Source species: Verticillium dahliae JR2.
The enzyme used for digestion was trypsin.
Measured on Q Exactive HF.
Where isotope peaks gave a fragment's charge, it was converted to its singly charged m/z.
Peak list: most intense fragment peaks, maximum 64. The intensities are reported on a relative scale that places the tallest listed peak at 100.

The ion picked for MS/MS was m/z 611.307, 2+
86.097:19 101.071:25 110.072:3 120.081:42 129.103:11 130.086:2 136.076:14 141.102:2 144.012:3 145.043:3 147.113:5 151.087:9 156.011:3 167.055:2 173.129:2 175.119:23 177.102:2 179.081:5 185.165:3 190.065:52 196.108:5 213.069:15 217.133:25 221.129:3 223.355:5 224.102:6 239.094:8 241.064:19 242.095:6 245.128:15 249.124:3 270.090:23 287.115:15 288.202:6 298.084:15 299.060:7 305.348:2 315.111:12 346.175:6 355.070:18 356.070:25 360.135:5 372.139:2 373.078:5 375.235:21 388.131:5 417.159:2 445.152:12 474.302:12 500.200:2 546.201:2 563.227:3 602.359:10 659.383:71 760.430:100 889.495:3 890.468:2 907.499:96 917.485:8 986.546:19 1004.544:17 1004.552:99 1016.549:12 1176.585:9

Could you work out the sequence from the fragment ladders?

The precursor's neutral mass is 1220.599 Da, given m/z 611.307 and charge 2+.

y series, C-terminal residue first, counted from water plus a proton (19.018):
y1 175.119: +156.101 = R
y2 288.202: +113.083 = L/I
y3 375.235: +87.033 = S
y4 474.302: +99.067 = V
y5 602.359: +128.057 = Q
y6 659.383: +57.024 = G
y7 760.430: +101.047 = T
y8 907.499: +147.069 = F
y9 1004.552: +97.053 = P
Last y ion to whole peptide (MH+): 217.05 = C(+57.02) with the terminal +57.02

Take a proton (1.007) as the start and read the b series from the N-terminus:
b ion 315.111: +314.104 = an unread stretch
b ion 563.227: +248.116 = a gap, perhaps F + T

The peptide (+57.02)-C(+57.02)PFTGQVSIR is the match, with a theoretical mass of 1220.597 Da. The steps do not tell L from I, so the letters chosen there are not shown by the ladders.

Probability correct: 90%
Matched peaks:
175.119: y1 +R
288.202: y2 +I
375.235: y3 +S
474.302: y4 +V
602.359: y5 +Q
659.383: y6 +G
760.430: y7 +T
907.499: y8 +F
1004.552: y9 +P
315.111: b2 +(+57.02)-C(+57.02)P
563.227: b4 +FT
889.495: y8-H2O
890.468: y8-NH3
986.546: y9-H2O
190.065: a1
287.115: a2
217.133: internal PF-CO
221.129: internal FT-CO
245.128: internal PF
249.124: internal FT
346.175: internal PFT
86.097: imm(L/I)
101.071: imm(Q)
120.081: imm(F)